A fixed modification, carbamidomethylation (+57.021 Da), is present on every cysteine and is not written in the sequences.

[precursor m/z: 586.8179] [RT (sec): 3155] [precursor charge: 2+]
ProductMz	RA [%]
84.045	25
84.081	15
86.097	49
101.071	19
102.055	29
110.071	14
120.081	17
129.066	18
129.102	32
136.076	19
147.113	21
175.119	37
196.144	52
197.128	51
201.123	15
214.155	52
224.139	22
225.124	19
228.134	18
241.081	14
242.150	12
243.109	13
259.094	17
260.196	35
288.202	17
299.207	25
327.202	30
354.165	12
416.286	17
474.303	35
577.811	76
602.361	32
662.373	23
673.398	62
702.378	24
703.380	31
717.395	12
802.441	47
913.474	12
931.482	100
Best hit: QIEEAQSVLR (prob. 99%)
Modifications: none
Precursor mass error: +1.3 ppm
Bond coverage: 7 of 9
Observed mass: 1171.621 Da
Order not shown by the fragments: Q1-I2, S7-V8
Interpreted peaks:
84.045	immonium E-18
86.097	immonium L/I
101.071	a1
102.055	immonium E
175.119	y1
214.155	a2
224.139	b2-18
225.124	b2-17
241.081	int EE-18
242.150	b2
259.094	int EE
288.202	y2
354.165	b3-17
474.303	y4
577.811	p-18^2+
602.361	y5
673.398	y6
802.441	y7
913.474	y8-18
931.482	y8

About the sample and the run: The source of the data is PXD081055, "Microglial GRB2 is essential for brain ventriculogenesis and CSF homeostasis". Sample species: Mus musculus. Whole brain lysed in RIPA, reduced, alkylated, chloroform/methanol precipitated, LysC/trypsin digested, C18 desalted; nanoLC (nanoACQUITY C18, 180 min gradient) on Q Exactive Plus, data-dependent top-20 HCD, label-free quantification. Sample conditions: material: whole brain; genotype: wild type (Grb2 fl/fl control). Protease: trypsin. Spectra were acquired by HCD fragmentation; the instrument was Q Exactive Plus.